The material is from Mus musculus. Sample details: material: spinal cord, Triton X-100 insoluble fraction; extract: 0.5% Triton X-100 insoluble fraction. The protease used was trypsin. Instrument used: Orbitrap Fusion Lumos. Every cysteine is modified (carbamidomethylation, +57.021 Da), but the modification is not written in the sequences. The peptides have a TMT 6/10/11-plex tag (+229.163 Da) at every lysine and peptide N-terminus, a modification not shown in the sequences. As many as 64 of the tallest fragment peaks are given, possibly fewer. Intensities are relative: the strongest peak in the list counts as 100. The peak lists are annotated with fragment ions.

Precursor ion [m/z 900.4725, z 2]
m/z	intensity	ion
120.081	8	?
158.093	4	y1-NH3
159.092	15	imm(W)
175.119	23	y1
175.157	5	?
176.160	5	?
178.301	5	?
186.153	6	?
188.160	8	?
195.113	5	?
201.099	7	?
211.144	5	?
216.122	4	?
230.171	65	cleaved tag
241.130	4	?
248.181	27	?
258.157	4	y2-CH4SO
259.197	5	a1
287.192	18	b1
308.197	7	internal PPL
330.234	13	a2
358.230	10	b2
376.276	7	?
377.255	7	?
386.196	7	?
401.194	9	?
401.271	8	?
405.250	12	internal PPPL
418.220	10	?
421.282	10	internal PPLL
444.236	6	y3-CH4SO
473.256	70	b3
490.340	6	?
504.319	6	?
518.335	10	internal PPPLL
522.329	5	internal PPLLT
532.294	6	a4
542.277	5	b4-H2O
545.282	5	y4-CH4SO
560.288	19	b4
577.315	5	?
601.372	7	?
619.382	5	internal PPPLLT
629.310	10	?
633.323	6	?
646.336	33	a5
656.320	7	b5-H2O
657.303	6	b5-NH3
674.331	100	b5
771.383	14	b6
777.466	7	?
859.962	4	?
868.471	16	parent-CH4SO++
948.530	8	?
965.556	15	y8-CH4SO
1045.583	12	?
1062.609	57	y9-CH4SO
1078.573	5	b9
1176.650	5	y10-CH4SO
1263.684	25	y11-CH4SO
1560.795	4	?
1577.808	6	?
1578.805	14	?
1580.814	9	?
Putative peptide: GADSNPPPLLTWM(+15.99)R [0.80] / GADSNPPPLLTW(+15.99)MR [0.15]